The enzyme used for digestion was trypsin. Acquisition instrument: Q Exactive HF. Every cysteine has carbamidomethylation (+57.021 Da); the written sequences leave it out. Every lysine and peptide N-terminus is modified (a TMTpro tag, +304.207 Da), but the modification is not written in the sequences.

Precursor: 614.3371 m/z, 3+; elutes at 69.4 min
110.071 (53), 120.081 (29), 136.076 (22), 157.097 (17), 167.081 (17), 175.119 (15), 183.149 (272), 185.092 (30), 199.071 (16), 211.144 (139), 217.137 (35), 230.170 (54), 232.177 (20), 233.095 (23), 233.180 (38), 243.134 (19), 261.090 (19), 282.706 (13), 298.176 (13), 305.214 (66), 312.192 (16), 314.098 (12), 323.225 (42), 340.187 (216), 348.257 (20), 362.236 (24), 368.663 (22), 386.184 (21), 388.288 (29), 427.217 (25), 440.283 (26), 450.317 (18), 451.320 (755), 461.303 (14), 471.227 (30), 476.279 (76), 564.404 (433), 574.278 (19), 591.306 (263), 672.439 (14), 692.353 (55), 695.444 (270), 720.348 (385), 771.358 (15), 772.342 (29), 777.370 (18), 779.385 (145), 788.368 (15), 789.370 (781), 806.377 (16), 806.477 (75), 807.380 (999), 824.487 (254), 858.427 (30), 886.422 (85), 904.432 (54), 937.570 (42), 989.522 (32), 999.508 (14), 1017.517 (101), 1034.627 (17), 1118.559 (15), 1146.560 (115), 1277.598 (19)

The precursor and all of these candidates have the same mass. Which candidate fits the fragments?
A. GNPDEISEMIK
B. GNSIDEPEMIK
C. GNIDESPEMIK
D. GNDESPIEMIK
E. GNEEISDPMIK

D, peptide GNDESPIEMIK.

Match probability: 0.99
Annotated peaks: int. SP-CO 157.097 | int. SP-H2O 167.081 | int. PI-CO 183.149 | int. SP 185.092 | int. PI 211.144 | int. EM-CO 233.095 | int. IE 243.134 | int. EM 261.090 | y2^2 282.706 | int. SPI 298.176 | intact tag 305.214 | int. PIE 340.187 | b1 362.236 | int. ESPI 427.217 | y1 451.320 | int. PIEM 471.227 | b2 476.279 | y2 564.404 | b3-NH3 574.278 | b3 591.306 | a4 692.353 | y3 695.444 | b4 720.348 | a5 779.385 | b5-H2O 789.370 | y4-H2O 806.477 | b5 807.380 | y4 824.487 | b6-H2O 886.422 | b6 904.432 | y5 937.570 | a7 989.522 | b7-H2O 999.508 | b7 1017.517 | y6 1034.627 | a8 1118.559 | b8 1146.560 | b9 1277.598